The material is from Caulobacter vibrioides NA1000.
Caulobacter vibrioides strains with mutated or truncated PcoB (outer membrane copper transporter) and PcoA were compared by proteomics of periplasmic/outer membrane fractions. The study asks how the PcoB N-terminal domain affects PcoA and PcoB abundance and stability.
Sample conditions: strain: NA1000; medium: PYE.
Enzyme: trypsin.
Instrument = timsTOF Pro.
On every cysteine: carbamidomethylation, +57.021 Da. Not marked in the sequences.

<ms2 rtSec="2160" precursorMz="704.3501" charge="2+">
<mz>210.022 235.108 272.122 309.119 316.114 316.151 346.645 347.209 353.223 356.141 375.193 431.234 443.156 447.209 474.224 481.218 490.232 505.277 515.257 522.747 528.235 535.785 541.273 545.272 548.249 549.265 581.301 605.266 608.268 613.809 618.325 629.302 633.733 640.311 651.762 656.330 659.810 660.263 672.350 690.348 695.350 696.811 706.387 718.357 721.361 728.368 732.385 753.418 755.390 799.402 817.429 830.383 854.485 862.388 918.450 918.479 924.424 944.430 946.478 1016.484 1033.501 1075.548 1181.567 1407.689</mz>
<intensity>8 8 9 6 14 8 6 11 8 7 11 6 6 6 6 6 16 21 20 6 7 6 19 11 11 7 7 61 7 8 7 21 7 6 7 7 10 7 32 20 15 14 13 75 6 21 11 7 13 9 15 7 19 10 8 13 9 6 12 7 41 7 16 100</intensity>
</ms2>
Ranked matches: {"FAGVDTVLGPEM(+15.99)R": "confident"}
Elemental formula: C61H98N16O20S; Calculated mass: 1406.6864 Da; Share of listed intensity explained: 48%; Backbone bonds with an ion: 6 of 12; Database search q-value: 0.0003; From protein: Carbamoyl phosphate synthase large chain (carB, Q9A4D6); Location: 916-928; Observed mass: 1406.686 Da
Assigned peaks: 316.15 internal-VDT, 490.23 b5, 541.27 y5-CH4SO, 548.25 y4, 605.27 y5, 672.35 precursor-CH4SO(2+), 690.35 b7, 695.35 precursor-H2O(2+), 718.36 y6, 799.40 y7-H2O, 817.43 y7, 918.48 y8, 1016.48 y9-NH3, 1033.50 y9, 1407.69 precursor